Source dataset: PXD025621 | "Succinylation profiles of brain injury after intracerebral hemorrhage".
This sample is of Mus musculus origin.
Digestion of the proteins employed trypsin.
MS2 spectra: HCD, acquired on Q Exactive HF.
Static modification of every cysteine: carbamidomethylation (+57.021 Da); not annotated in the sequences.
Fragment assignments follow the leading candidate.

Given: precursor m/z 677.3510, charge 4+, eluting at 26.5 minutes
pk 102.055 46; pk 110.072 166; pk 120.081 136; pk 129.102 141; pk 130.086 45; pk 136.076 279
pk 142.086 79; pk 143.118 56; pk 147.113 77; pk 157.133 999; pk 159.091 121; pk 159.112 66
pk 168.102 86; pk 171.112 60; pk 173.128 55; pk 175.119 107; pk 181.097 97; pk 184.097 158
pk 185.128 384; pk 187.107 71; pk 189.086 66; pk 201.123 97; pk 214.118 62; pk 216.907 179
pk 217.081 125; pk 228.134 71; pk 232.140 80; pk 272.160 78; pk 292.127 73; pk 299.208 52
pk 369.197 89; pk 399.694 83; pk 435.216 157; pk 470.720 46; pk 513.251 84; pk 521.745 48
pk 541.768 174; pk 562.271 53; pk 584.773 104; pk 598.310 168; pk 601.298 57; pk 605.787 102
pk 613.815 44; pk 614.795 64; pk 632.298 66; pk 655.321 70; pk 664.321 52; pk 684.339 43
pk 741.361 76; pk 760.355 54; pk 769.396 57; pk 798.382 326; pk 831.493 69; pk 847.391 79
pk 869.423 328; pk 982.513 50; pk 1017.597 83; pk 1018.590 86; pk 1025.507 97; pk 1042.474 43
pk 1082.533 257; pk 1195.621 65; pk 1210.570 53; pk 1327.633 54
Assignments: 175.119: y1 +R; 232.140: y2 +G; 369.197: y3 +H; 684.339: y5 +SK[Succinyl]; 741.361: y6 +G; 798.382: y7 +G; 399.694: y7^2; 869.423: y8 +A; 435.216: y8^2; 1025.507: y10 +GV; 513.251: y10^2; 1082.533: y11 +G; 541.768: y11^2; 1195.621: y12 +I; 598.310: y12^2; 769.396: y22^3; 185.128: b2 +AL; 272.160: b3 +S; 157.133: a2; 143.118: internal-IG-CO; 159.112: internal-VS-CO; 171.112: internal-IG; 173.128: internal-LS-CO; 187.107: internal-VS; 189.086: internal-SE-CO; 201.123: internal-LS; 214.118: internal-GGV; 217.081: internal-SE; 228.134: internal-IGG; 102.055: imm E; 110.072: imm H
Suggested sequence: ALSEEVRPQDTVSVIGGVAGGSK[Succinyl]HGR (high, 90%)
Modified residues: succinylation on K23
Matched intensity: 62%
Cleavages seen: 13 of 25
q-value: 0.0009
Protein match: Puromycin-sensitive aminopeptidase (Npepps, Q11011)
Location: 800-825
Taxon: Mus musculus
Observed mass: 2705.375 Da
Specificity: one end was not made by the enzyme
Order taken from the database: A1-L2, E5-V14, G17-V18, S22-K23